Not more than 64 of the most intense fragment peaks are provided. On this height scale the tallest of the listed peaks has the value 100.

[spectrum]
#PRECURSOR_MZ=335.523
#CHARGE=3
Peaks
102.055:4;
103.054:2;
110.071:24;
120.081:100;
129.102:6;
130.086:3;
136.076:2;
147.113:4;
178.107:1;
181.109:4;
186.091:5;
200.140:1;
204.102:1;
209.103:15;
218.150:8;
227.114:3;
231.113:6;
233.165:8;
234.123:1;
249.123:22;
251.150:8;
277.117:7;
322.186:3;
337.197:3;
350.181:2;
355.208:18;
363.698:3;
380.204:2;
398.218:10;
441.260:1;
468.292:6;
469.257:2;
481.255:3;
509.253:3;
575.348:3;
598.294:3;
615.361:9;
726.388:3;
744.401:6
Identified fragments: y1 +K (147.113); y2 +A (218.150); y3 +H (355.208); y3²⁺ (178.107); y4 +L (468.292); y5 +F (615.361); y6 +E (744.401); y1-H2O (129.102); y1-NH3 (130.086); y2-H2O (200.140); y3-H2O (337.197); y6-H2O (726.388); y6-H2O²⁺ (363.698); a2 (233.165); internal-HA-CO (181.109); internal-HA (209.103); internal-FE-CO (249.123); internal-LH (251.150); internal-FE (277.117); internal-LHA (322.186); internal-FLH (398.218); internal-FLHA (469.257); E immonium (102.055); H immonium (110.071); F immonium (120.081)
Suggested sequence: LFEFLHAK
Match probability: 99%
Formula: C50H73N11O11
Monoisotopic mass: 1003.5491 Da
From protein: P-loop containing nucleoside triphosphate hydrolase protein (NCU00102, Q7RYM6)
Protein positions: 185-192
Protein's organism: Neurospora crassa
Precursor neutral mass: 1003.547 Da

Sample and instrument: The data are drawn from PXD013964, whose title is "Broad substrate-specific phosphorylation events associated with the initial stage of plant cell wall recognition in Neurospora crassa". Sample: Neurospora crassa. Sample details: strain: FGSC 2489; genotype: wild type; medium: Vogel's salts, pre-grown on 2% sucrose; treatment: glucomannodextrins; dose: 2 mM; time: 2 minute. The peptides come from proteins digested with trypsin. The data come from Q Exactive.